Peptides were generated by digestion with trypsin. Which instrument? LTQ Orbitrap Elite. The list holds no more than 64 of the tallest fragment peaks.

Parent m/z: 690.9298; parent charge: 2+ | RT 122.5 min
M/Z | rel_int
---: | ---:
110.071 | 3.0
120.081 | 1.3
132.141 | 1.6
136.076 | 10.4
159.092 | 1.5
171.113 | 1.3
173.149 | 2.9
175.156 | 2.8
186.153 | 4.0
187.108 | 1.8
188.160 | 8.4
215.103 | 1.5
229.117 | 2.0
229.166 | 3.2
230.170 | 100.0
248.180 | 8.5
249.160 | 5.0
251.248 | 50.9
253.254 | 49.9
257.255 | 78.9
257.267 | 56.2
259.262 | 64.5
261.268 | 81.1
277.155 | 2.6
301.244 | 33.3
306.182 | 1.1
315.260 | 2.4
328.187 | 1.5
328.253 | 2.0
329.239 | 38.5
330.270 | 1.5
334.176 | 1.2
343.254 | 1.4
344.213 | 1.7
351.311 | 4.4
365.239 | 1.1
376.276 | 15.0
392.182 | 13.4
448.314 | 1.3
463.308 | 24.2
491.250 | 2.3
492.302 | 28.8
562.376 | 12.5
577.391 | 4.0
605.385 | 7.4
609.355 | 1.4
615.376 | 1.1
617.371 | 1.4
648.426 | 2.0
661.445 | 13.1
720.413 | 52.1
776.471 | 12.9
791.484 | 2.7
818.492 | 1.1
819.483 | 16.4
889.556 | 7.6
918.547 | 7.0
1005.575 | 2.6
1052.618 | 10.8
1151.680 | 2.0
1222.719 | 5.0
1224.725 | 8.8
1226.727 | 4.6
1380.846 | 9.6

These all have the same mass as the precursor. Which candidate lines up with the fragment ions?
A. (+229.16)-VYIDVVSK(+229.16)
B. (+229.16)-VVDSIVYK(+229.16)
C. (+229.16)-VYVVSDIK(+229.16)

It's A: (+229.16)-VYIDVVSK(+229.16). How many b and y ions does each candidate match? 14 for A, 4 for B and 6 for C.

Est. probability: 99%
Peak identities:
376.28: y1
463.31: y2
562.38: y3
661.45: y4
776.47: y5
889.56: y6
1052.62: y7
329.24: b1
492.30: b2
605.39: b3
720.41: b4
819.48: b5
918.55: b6
1005.58: b7
301.24: a1
577.39: a3
791.48: a5
1380.85: parent
328.19: IDV internal
392.18: YID internal
491.25: YIDV internal
136.08: imm(Y)
230.17: cleaved tag